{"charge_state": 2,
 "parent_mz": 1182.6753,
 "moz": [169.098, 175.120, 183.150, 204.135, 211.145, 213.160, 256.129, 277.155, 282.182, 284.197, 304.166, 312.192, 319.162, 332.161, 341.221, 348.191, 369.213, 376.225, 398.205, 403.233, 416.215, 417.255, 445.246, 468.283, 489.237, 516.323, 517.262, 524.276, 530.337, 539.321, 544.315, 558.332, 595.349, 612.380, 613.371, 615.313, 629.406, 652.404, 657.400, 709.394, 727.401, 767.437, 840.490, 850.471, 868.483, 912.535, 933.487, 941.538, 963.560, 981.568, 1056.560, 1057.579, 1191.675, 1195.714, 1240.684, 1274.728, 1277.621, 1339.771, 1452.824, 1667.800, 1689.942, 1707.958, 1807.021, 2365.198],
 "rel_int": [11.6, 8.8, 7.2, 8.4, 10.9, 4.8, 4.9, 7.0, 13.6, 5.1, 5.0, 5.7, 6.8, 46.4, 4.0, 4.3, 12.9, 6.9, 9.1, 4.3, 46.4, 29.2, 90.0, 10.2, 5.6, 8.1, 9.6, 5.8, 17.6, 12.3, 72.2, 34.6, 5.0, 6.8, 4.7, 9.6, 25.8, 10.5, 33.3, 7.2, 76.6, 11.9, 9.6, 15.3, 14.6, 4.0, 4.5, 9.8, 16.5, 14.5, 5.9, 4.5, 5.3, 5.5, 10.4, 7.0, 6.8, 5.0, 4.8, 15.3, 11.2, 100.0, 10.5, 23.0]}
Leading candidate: LPAYLVPSAIVALDTLPLTPN(+0.98)GK
Posterior probability: 0.99
Formula: C111H182N24O32
Calculated monoisotopic mass: 2363.3352 Da
Error: +0.4 ppm
Matched intensity: 76%
Bond coverage: 16 of 22
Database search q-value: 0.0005
From protein: Tyrocidine synthase 3 (tycC3, A0ABY3YY77)
Residues: 871-893
Organism: Streptomyces rimosus
Measured neutral mass: 2363.336 Da
Order not shown by the fragments: L1-P2, P7-A9, I10-V11, P17-L18, G22-K23
Peak annotations: [(204.135, "y2 +GK"), (319.162, "y3 +N(+0.98)"), (416.215, "y4 +P"), (517.262, "y5 +T"), (727.401, "y7 +PL"), (840.490, "y8 +L"), (941.538, "y9 +T"), (1056.560, "y10 +D"), (1240.684, "y12 +AL"), (1452.824, "y14 +IV"), (1707.958, "y17 +PSA"), (1807.021, "y18 +V"), (211.145, "b2 +LP"), (282.182, "b3 +A"), (445.246, "b4 +Y"), (558.332, "b5 +L"), (657.400, "b6 +V"), (1195.714, "b12"), (398.205, "y4-H2O"), (709.394, "y7-H2O"), (1689.942, "y17-H2O"), (183.150, "a2"), (530.337, "a5"), (629.406, "a6"), (169.098, "internal PA"), (213.160, "internal LV"), (256.129, "internal PSA"), (277.155, "internal YL"), (284.197, "internal AIV"), (312.192, "internal TLP"), (332.161, "internal PAY"), (348.191, "internal AYL"), (369.213, "internal PSAI"), (376.225, "internal YLV"), (468.283, "internal PSAIV"), (524.276, "internal PLTPN(+0.98)"), (539.321, "internal PSAIVA"), (544.315, "internal PAYLV")]

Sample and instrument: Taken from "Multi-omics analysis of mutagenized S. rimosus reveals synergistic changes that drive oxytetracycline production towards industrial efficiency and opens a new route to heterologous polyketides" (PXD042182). The sample material stems from Streptomyces rimosus subsp. rimosus. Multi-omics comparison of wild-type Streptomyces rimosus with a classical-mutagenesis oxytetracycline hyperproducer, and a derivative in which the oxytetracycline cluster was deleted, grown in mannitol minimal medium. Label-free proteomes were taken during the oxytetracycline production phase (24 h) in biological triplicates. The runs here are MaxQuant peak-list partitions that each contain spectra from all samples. Sample conditions: material: cells. The digesting enzyme was trypsin. The instrument was Q Exactive HF. Processing: isotope clusters collapsed and converted to charge 1; other peaks left as measured.